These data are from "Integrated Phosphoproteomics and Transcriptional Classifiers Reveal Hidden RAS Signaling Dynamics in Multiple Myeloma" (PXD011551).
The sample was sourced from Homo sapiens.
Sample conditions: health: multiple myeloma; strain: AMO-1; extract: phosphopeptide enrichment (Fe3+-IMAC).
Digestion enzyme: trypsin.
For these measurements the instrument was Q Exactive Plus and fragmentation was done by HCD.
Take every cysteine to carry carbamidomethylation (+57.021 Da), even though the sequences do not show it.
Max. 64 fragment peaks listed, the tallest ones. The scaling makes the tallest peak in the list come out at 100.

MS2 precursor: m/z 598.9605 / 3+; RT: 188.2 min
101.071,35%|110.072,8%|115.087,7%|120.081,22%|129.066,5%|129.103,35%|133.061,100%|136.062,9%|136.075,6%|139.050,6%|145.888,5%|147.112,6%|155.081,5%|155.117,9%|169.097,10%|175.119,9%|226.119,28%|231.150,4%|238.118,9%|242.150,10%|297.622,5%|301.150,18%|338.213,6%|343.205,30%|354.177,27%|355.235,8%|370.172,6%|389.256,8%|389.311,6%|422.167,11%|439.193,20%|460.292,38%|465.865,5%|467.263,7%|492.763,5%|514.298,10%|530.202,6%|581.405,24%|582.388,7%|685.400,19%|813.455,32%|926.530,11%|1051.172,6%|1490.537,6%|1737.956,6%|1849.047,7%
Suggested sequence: KLFAPQQILQCS[Phospho]PAN
ID confidence: 0.99
Chemical formula: C76H124N21O25PS | Theoretical neutral mass: 1793.8536 Da | Error: +3.4 ppm | Cleavages seen: 7 of 14 | Protein's organism: Homo sapiens | Measured neutral mass: 1793.860 Da
Ion assignments: 133.061 (y1), 301.150 (y3), 389.256 (b3), 460.292 (b4), 685.400 (b6), 343.205 (b6++), 813.455 (b7), 926.530 (b8), 370.172 (y4-H3PO4), 530.202 (y5-H3PO4), 169.097 (internal AP), 226.119 (internal PQ), 242.150 (internal QI), 354.177 (internal PQQ), 355.235 (internal QIL), 467.263 (internal PQQI), 101.071 (imm. Q), 120.081 (imm. F)